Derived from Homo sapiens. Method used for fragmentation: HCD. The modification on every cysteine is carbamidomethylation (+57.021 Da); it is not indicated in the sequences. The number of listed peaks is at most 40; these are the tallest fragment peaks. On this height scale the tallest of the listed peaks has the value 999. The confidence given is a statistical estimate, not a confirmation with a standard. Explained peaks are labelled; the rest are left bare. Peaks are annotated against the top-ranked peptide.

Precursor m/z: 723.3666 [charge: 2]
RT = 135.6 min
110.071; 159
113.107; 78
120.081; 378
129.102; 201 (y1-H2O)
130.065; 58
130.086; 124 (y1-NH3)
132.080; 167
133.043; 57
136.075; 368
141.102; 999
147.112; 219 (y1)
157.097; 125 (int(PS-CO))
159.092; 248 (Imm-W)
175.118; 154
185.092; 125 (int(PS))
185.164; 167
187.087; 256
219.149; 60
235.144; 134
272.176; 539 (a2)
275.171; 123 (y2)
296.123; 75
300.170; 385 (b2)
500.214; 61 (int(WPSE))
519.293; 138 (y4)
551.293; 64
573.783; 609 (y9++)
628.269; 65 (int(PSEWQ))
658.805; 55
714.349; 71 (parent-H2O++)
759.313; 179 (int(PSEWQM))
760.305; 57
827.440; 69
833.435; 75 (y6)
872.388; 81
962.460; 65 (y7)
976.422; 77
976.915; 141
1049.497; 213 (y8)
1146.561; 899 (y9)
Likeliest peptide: IWPSEWQMIQK
Estimated probability: 0.99
Modified residues: none; Neutral mass: 1444.719 Da; Order not fixed by the main ion series: I1-W2, W6-Q7, M8-I9